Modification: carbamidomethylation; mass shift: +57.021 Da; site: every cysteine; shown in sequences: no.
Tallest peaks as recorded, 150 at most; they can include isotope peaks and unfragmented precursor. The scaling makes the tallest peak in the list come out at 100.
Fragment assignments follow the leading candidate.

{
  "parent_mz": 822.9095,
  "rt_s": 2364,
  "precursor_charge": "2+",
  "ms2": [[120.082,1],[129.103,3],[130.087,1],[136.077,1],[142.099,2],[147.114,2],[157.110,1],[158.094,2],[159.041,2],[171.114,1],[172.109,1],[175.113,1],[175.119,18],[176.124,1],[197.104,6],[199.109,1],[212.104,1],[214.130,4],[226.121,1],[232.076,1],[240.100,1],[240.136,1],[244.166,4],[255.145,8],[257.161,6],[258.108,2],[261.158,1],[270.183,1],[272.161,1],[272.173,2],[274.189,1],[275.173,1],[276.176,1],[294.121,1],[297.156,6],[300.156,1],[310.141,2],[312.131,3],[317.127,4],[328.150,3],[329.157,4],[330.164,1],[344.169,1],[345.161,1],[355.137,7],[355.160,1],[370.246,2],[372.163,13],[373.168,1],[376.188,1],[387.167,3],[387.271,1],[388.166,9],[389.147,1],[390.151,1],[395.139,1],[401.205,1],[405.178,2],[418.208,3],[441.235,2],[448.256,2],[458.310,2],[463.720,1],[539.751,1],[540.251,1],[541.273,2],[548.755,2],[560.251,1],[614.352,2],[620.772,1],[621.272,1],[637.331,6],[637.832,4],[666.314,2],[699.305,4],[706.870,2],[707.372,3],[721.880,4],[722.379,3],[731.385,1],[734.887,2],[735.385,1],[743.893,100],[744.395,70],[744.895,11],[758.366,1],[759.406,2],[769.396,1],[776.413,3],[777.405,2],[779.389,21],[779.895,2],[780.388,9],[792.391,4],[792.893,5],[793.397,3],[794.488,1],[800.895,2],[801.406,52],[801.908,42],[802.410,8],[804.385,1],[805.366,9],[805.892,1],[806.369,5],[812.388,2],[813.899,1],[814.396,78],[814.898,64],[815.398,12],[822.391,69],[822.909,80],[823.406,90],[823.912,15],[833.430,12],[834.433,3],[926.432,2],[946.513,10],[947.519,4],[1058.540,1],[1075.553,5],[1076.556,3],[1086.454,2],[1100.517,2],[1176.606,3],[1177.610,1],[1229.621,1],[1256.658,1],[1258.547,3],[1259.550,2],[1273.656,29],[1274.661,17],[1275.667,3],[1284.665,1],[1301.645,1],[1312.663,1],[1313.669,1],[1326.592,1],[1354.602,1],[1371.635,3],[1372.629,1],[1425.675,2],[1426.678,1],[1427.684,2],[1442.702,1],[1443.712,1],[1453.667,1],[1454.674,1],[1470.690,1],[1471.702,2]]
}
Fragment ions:
y1-H2O	157.110
y1-NH3	158.094
b1	159.041
int. LG	171.114
y1	175.119
y1 M+1	176.124
int. PT	199.109
int. GR	214.130
y2-NH3	257.161
y2	274.189
int. ELG	300.156
int. PTE-H2O	310.141
int. PTE	328.150
a3	344.169
b3-NH3	355.137
y3-NH3	370.246
b3	372.163
b3 M+1	373.168
y3	387.271
int. LGGC	388.166
int. TELG	401.205
int. PTEL	441.235
y4	458.310
b9^2	463.720
b12-H2O^2	620.772
b12-H2O^2 M+1	621.272
y12^2	637.331
y12^2 M+1	637.832
b6	699.305
y13-NH3^2	706.870
y13-NH3^2 M+1	707.372
y14-H2O^2	734.887
y14-H2O^2 M+1	735.385
y14^2	743.893
y14^2 M+1	744.395
y14^2 M+2	744.895
y7	776.413
b7	812.388
prec-H2O^2	813.899
prec-NH3^2	814.396
prec-NH3^2 M+1	814.898
prec-NH3^2 M+2	815.398
prec^2	822.909
prec^2 M+1	823.406
prec^2 M+2	823.912
y8	833.430
y8 M+1	834.433
b9	926.432
y9	946.513
y9 M+1	947.519
y10	1075.553
y10 M+1	1076.556
b10	1086.454
y11	1176.606
y11 M+1	1177.610
b12	1258.547
b12 M+1	1259.550
y12	1273.656
y12 M+1	1274.661
y12 M+2	1275.667
b13-NH3	1354.602
b13	1371.635
b13 M+1	1372.629
a14	1442.702
a14 M+1	1443.712
b14-NH3	1453.667
b14-NH3 M+1	1454.674
b14	1470.690
b14 M+1	1471.702
Top hit: [Carbamyl]-DGRPTELGGCTAIVR
Conf.: firm, 99%
Mods: carbamylation on the N-terminus
Protein match: VIP36-like protein (LMAN2L, Q9H0V9)
Location: 191-205
Taxon: Homo sapiens
Measured neutral mass: 1643.804 Da
Order taken from the database: G2-R3

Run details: Sample origin: Homo sapiens. Sample conditions: clinical group: histologically normal; time: adult; material: CD4+ T cells; extract: basic reversed-phase peptide fractionation; method: basic reversed-phase fractionation, LTQ Orbitrap Elite; fraction: 17. Peptides were generated by digestion with trypsin. Fragmentation by HCD.